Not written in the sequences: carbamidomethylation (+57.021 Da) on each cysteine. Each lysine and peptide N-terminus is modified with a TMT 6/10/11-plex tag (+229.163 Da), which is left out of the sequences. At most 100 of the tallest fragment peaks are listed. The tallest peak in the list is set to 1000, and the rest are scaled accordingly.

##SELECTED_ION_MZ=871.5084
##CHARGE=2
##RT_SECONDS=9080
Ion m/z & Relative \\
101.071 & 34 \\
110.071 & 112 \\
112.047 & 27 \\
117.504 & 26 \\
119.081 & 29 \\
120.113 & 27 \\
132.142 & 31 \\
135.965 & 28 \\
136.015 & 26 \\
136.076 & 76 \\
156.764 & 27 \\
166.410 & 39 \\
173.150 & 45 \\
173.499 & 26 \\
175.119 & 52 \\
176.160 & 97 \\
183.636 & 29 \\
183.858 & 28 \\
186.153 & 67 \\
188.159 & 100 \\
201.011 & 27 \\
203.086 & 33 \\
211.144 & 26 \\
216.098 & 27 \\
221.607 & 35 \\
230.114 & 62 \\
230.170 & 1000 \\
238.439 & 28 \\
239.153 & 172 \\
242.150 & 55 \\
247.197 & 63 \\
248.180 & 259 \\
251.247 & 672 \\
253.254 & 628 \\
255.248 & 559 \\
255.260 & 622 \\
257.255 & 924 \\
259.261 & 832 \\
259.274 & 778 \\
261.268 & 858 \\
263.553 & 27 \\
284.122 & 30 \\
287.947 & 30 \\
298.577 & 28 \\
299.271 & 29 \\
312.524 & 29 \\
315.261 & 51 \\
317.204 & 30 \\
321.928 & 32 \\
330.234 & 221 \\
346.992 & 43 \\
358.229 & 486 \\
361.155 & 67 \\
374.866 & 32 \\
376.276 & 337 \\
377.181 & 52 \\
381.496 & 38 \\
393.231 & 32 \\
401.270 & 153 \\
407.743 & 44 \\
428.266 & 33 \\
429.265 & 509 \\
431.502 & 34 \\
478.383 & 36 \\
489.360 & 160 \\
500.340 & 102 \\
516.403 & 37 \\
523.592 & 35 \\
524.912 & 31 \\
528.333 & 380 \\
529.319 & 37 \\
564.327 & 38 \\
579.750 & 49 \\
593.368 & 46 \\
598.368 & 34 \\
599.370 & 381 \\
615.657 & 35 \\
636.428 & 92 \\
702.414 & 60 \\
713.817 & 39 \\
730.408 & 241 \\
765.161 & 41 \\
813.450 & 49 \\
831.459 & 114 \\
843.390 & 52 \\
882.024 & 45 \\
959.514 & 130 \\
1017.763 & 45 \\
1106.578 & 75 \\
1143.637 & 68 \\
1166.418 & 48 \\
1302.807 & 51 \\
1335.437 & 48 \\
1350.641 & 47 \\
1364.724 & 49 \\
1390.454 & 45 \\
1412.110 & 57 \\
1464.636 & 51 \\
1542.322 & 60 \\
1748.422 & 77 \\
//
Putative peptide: QAVAMTQFFIK
Conf.: confident, 99%
Mods: only the fixed ones; Chemical formula: C76[13C]8H134N16[15N]2O19S; Explained intensity: 34%; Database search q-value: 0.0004; Neutral mass: 1741.002 Da
Annotation: 230.170 = intact tag; 429.265 = b(2); 358.229 = b(1); 599.370 = b(4); 528.333 = b(3); 376.276 = y(1); 730.408 = b(5); 330.234 = a(1); 489.360 = y(2); 401.270 = a(2); 959.514 = b(7); 831.459 = b(6); 500.340 = a(3); 636.428 = y(3); 1106.578 = b(8); 1143.637 = y(7); 361.155 = int(MTQ); 702.414 = a(5); 242.150 = int(AVA); 377.181 = int(TQF); 813.450 = b(6)-H2O; 101.071 = immonium Q

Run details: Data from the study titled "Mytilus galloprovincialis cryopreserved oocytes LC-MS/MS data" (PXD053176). The sample was prepared from Mytilus galloprovincialis. Recorded for this sample: material: oocytes; multiplexed conditions: seawater control, DMSO 1.5 M, ethylene glycol 1.5 M, each cryoprotectant with flash freezing or monitored slow freezing; fraction: 8. Proteolysis was carried out with trypsin. Note that the instrument was LTQ Orbitrap Elite.